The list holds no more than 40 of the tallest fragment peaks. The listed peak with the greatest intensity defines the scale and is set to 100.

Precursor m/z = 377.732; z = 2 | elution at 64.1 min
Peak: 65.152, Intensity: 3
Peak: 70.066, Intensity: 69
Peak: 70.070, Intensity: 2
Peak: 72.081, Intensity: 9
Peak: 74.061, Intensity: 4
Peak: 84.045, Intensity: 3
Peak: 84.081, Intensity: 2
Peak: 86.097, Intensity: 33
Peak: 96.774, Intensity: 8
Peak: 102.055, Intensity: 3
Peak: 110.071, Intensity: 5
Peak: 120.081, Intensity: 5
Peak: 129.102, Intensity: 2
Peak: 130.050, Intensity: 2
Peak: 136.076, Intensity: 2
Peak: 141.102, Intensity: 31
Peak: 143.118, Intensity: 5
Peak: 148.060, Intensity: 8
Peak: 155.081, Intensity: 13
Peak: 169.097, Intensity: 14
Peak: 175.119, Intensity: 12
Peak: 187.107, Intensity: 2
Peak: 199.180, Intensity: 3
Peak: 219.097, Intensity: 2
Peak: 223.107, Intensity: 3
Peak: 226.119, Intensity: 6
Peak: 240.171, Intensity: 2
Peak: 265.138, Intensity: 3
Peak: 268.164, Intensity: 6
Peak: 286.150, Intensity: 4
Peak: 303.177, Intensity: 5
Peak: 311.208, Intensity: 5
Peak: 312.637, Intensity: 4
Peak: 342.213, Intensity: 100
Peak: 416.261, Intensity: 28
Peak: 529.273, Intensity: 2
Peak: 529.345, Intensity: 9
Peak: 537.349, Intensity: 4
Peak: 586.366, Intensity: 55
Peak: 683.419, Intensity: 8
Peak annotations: 175.119 = y1 +R, 303.177 = y2 +Q, 416.261 = y3 +I, 529.345 = y4 +I, 586.366 = y5 +G, 683.419 = y6 +P, 342.213 = y6++, 169.097 = b2 +AP, 226.119 = b3 +G, 286.150 = y2-NH3, 141.102 = a2, 155.081 = int. PG, 268.164 = int. PGI, 70.066 = P immonium, 84.045 = Q-NH3 immonium, 86.097 = L/I immonium
Sequence: APGIIQR
Match confidence: 99%
PTMs: none
Theoretical neutral mass: 753.4497 Da
Matched intensity: 82%
Peptide ends: one end was not made by the enzyme
Order not fixed by the main ion series: none

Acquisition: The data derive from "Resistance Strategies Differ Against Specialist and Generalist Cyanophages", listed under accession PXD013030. Experimental condition: organism: Synechococcus; treatment: cyanophage infection. Proteins were proteolysed with trypsin. Setup: Q Exactive, HCD.